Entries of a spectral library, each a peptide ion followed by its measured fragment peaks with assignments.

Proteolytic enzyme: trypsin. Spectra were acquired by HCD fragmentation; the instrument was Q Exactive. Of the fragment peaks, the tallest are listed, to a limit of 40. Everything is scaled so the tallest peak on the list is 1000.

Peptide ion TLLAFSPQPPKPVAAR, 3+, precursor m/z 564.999
<pre>
{110.071, 145}
{115.087, 104} <AA-CO internal>
{116.071, 117}
{120.081, 197} <imm. F>
{129.102, 192}
{130.086, 85}
{136.076, 195}
{143.081, 134} <AA internal>
{147.113, 110}
{157.133, 199} <LA-CO internal>
{161.092, 132}
{171.076, 145}
{173.128, 189}
{175.119, 127} <y1>
{185.128, 189} <LA internal>
{187.144, 1000} <a2>
{189.086, 133}
{199.180, 179} <LL-CO internal>
{201.122, 82}
{215.138, 510} <b2>
{226.118, 318} <PQ internal>
{227.175, 248} <LL internal>
{328.222, 85} <b3>
{331.173, 84}
{403.211, 118}
{418.260, 550} <y8^2>
{513.312, 157} <y5>
{530.816, 128} <y10^2>
{574.332, 119} <y11^2>
{582.269, 140}
{681.340, 86}
{683.385, 92} <y13^2>
{738.341, 190}
{738.467, 91} <y7>
{805.416, 284}
{835.513, 691} <y8>
{839.407, 126}
{904.483, 71}
{942.415, 280}
{1060.629, 164} <y10>
</pre>
Reliability: 99%

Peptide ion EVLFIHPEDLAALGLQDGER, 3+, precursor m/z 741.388
<pre>
{110.071, 132} <imm. H>
{120.081, 116} <imm. F>
{143.118, 58} <LG-CO internal>
{157.133, 65} <LA-CO internal>
{171.112, 45} <LG internal>
{175.119, 144} <y1>
{183.113, 84}
{185.128, 51} <LA internal>
{201.123, 297} <a2>
{211.107, 49} <b2-H2O>
{229.118, 140} <b2>
{242.150, 49} <LQ internal>
{299.061, 134}
{342.200, 47} <b3>
{359.028, 64}
{361.182, 384} <y3>
{476.209, 162} <y4>
{587.243, 81} <y5-NH3>
{592.274, 47}
{604.267, 269} <y5>
{717.352, 206} <y6>
{721.401, 73} <b6-H2O>
{739.431, 87}
{757.347, 42} <y7-NH3>
{774.373, 1000} <y7>
{852.427, 45}
{887.456, 234} <y8>
{958.494, 164} <y9>
{997.520, 51} <y18^2>
{1029.532, 53} <y10>
{1062.524, 166} <b9-H2O>
{1080.537, 81} <b9>
{1175.607, 99} <b10-H2O>
{1193.617, 58} <b10>
{1246.649, 79} <b11-H2O>
{1247.636, 52}
{1264.650, 101} <b11>
{1317.683, 91} <b12-H2O>
{1335.693, 141} <b12>
{1483.736, 99} <y14>
</pre>
Reliability: 99%